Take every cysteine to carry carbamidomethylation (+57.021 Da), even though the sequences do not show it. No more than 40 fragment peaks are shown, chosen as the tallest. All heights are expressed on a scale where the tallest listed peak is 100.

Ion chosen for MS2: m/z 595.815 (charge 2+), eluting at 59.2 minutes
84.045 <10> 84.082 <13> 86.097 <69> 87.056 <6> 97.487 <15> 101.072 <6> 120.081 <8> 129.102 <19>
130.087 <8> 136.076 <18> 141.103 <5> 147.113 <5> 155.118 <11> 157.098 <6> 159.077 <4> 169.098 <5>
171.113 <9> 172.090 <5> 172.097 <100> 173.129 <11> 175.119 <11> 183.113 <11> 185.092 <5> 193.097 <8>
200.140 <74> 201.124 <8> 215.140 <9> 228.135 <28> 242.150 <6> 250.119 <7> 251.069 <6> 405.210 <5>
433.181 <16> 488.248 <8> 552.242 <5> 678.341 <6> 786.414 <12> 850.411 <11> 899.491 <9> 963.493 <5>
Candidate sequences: {"NIIGLQM[Oxidation]GSNK": "99%"}
PTMs: oxidation on M7
Chemical formula: C49H87N15O17S
Monoisotopic mass: 1189.6125 Da
Explained intensity: 50%
Cleavages seen: 5 of 10
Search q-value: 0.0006
Neutral mass: 1189.615 Da
Peptide ends: one end was not made by the enzyme
Order not shown by the fragments: N1-I2, G4-Q6, G8-N10
Labelled peaks:
| m/z | ion |
|---|---|
| 200.140 | a2 |
| 86.097 | imm. L/I |
| 228.135 | b2 |
| 129.102 | y1-H2O |
| 84.082 | imm. K-NH3 |
| 786.414 | b7 |
| 850.411 | y8 |
| 84.045 | imm. Q-NH3 |
| 899.491 | y9-CH4SO |
| 488.248 | y5-CH4SO |
| 130.087 | y1-NH3 |
| 87.056 | a1 |
| 101.072 | imm. Q |
| 147.113 | y1 |
| 552.242 | y5 |
| 963.493 | y9 |
| 405.210 | y4 |

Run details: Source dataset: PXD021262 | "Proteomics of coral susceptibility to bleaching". Digestion was done with trypsin. Fragmentation by HCD; spectra measured on Q Exactive.